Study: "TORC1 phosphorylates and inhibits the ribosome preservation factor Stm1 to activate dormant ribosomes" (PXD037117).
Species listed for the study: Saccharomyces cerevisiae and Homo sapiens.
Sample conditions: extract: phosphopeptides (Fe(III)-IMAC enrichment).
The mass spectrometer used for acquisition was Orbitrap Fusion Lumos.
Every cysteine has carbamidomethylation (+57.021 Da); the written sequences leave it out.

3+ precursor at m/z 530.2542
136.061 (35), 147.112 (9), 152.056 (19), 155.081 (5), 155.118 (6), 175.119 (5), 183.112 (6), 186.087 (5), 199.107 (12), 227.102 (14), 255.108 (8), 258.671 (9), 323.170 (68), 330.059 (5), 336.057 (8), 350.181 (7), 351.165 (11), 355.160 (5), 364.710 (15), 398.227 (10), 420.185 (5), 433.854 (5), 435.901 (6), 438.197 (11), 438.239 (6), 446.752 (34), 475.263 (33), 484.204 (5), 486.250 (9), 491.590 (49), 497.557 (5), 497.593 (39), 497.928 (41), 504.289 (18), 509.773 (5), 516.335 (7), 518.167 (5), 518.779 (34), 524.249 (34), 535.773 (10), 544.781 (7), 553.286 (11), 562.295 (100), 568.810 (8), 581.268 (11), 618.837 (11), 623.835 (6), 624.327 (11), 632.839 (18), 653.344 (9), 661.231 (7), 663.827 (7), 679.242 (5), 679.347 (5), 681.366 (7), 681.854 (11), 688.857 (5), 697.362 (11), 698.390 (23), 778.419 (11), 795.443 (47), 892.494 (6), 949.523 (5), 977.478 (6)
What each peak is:
147.112: y1
698.390: y6
795.443: y7
398.227: y7 2+
892.494: y8
446.752: y8 2+
949.523: y9
475.263: y9 2+
518.779: y10 2+
562.295: y11 2+
618.837: y12 2+
186.087: b2
681.366: y6-NH3
778.419: y7-NH3
438.239: y8-NH3 2+
509.773: y10-H2O 2+
553.286: y11-H2O 2+
653.344: y13-H3PO4 2+
681.854: y14-H3PO4 2+
255.108: b3-H3PO4
336.057: b3-NH3
679.242: b7-H2O
497.593: precursor-H3PO4 3+
524.249: precursor-H2O 3+
155.081: int. GP
497.928: precursor-H3PO4 3+ 13C
Leading candidate: QGS[+79.9663]ISSGPPPRSPNK (0.98)
Elemental formula: C63H106N21O25P | Precursor error: +0.1 ppm | Cleavages seen: 9 of 14 | Residues whose order the peaks leave open: Q1-G2, P10-N14